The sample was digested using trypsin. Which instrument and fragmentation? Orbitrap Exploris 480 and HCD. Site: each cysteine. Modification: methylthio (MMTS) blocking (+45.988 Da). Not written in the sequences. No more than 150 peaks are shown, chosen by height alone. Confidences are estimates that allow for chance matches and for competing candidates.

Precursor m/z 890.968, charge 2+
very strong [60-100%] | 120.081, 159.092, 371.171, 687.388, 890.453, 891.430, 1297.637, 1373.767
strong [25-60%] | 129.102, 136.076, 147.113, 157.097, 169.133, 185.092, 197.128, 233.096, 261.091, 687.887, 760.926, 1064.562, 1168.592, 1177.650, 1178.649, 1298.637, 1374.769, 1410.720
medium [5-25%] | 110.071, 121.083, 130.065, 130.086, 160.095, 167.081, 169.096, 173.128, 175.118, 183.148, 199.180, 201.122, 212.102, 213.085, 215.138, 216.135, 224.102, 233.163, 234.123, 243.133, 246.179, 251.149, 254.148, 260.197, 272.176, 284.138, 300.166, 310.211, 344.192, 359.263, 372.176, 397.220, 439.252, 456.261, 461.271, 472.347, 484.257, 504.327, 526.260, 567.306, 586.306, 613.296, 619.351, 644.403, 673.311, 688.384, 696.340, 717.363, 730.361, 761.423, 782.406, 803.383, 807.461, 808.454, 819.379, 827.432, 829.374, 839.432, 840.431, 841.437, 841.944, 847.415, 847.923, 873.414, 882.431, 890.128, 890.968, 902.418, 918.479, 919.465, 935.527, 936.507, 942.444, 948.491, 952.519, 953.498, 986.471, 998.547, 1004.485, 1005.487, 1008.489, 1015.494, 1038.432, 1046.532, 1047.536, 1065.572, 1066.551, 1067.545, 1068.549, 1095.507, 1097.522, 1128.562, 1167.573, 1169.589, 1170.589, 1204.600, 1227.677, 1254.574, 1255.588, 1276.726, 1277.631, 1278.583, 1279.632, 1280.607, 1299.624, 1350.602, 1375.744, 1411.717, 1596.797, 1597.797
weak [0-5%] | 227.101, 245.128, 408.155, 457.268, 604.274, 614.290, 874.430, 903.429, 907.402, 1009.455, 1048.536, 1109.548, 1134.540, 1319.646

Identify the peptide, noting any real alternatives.
EMFPVIEQYGDILVK (very high, 99%)

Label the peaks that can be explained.
y(1): 147.113
y(2): 246.179
y(3): 359.263
y(4): 472.347
y(6): 644.403
y(7): 807.461
y(8): 935.527
y(9): 1064.562
y(10): 1177.650
y(11): 1276.726
y(12): 1373.767
y(12)++: 687.388
y(13)++: 760.926
b(2): 261.091
b(3): 408.155
b(5): 604.274
b(6): 717.363
y(1)-H2O: 129.102
y(1)-NH3: 130.086
y(8)-NH3: 918.479
a(2): 233.096
prec++: 890.968
int PVI: 310.211
imm F: 120.081
imm Y: 136.076
imm F M+1: 121.083
y(12)++ M+1: 687.887
y(12)++ M+2: 688.384
y(13)++ M+1: 761.423
y(9) M+1: 1065.572
y(10) M+1: 1178.649
y(12) M+1: 1374.769

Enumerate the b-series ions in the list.
b2, b3, b5 and b6.

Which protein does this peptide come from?
Cytochrome P450 3A (Cyp3a23-3a1, Q06884), residues 144 to 158.

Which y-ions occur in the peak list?
y1, y2, y3, y4, y6, y7, y8, y9, y10, y11, y12 and y13.